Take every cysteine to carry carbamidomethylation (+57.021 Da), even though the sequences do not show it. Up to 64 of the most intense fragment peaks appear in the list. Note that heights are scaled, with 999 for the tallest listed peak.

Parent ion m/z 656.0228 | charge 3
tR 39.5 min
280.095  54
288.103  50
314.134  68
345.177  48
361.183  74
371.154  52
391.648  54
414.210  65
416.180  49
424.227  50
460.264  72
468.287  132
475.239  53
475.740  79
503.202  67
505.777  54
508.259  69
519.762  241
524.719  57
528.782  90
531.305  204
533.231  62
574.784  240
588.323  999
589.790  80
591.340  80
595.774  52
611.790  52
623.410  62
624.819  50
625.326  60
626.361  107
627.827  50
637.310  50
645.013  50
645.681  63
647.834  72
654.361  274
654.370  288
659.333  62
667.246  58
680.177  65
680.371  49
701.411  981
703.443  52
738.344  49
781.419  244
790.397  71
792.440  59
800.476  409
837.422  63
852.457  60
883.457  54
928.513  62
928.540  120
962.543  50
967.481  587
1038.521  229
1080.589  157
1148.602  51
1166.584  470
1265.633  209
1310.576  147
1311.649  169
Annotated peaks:
m/z 460.26: y3 +VWR
m/z 531.31: y4 +A
m/z 588.32: y5 +G
m/z 701.41: y6 +L
m/z 800.48: y7 +V
m/z 928.54: y8 +Q
m/z 654.36: b6
m/z 852.46: b8 +PT
m/z 967.48: b9 +D
m/z 1038.52: b10 +A
m/z 519.76: b10(2+)
m/z 1166.58: b11 +Q
m/z 1265.63: b12 +V
m/z 475.24: b9-18(2+)
m/z 475.74: b9-17(2+)
m/z 574.78: b11-18(2+)
m/z 624.82: b12-17(2+)
m/z 626.36: a6
m/z 314.13: internal-PTD
m/z 416.18: internal-TDAQ
m/z 625.33: b12-17(2+) iso1
Match: ADTRPLPTDAQVLGAVWR
Match confidence: 0.99
Not ruled out: none found
Modified residues: none
Chemical formula: C87H140N26O26
Theoretical neutral mass: 1965.0432 Da
Error: +1.7 ppm
Share of listed intensity explained: 62%
Backbone bonds with an ion: 9 of 17
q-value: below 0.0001
Source protein: Myo-inositol catabolism protein IolD (iolD, A0A0H3C735)
Position in protein: 387-404
Precursor neutral mass: 1965.047 Da

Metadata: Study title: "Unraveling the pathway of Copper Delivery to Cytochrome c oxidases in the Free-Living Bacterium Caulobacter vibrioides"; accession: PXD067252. Sample source (organism): Caulobacter vibrioides NA1000. Conditions of this sample: strain: NA1000; material: whole cells. Proteins were subjected to digestion with trypsin. The mass spectrometer used for acquisition was timsTOF Pro.